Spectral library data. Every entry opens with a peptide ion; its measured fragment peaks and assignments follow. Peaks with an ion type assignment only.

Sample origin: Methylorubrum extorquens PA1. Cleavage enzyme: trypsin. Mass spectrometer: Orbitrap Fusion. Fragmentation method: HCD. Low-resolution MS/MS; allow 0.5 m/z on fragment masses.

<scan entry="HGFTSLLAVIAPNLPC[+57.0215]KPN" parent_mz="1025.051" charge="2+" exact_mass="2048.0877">
<MZ>230.1 324.2 342.2 615.4 616.3 710.4 756.5 827.6 926.7 927.6 939.7 940.7 1010.6 1039.9 1110.7 1111.8 1123.9 1434.9 1436.0</MZ>
<height>38 22 22 100 22 35 48 37 51 37 85 57 33 25 73 37 28 44 33</height>
<assignment>"y2" "b3-18" "b3" "y5" "y5 iso1" "y6-18" "b7" "b8" "b9" "b9 iso1" "y8" "y8 iso1" "y9" "b10" "b11" "b11 iso1" "y10" "b14" "b14 iso1"</assignment>
</scan>
Confidence: 99%

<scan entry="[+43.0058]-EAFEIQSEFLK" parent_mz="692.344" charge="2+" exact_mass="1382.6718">
<MZ>120.0 145.1 147.1 173.0 227.1 244.0 260.2 363.1 373.2 391.3 407.4 502.2 520.3 536.4 571.1 623.5 633.5 734.4 751.6 864.8 865.6 975.6 993.6 1140.7</MZ>
<height>35 9 18 89 7 100 16 9 9 27 26 7 35 18 6 45 11 23 58 72 7 8 33 9</height>
<assignment>"imm. F" "a1" "y1" "b1" "b2-17" "b2" "y2" "a3" "b3-18" "b3" "y3" "b4-18" "b4" "y4" "y9(2+)" "y5" "b5" "y6-17" "y6" "y7" "y7 iso1" "y8-18" "y8" "y9"</assignment>
</scan>
Confidence: 90%

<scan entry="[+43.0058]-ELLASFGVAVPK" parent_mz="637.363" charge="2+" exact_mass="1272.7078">
<MZ>129.2 145.1 147.1 173.0 226.2 244.1 286.1 343.3 399.3 400.4 414.4 470.3 539.4 557.3 570.5 686.6 717.6 761.6 804.7 805.7 860.6 875.6 876.7 988.8</MZ>
<height>9 8 11 42 12 100 94 23 63 9 5 27 11 9 12 12 12 8 34 5 7 42 8 5</height>
<assignment>"y1-18" "a1" "y1" "b1" "y2-18" "y2" "b2 or y6(2+)" "y3" "b3" "b3 iso1" "y4" "b4" "b5-18" "b5" "y6" "b6-18" "y7" "b7" "y8" "y8 iso1" "b8" "y9" "y9 iso1" "y10"</assignment>
</scan>
Confidence: 90%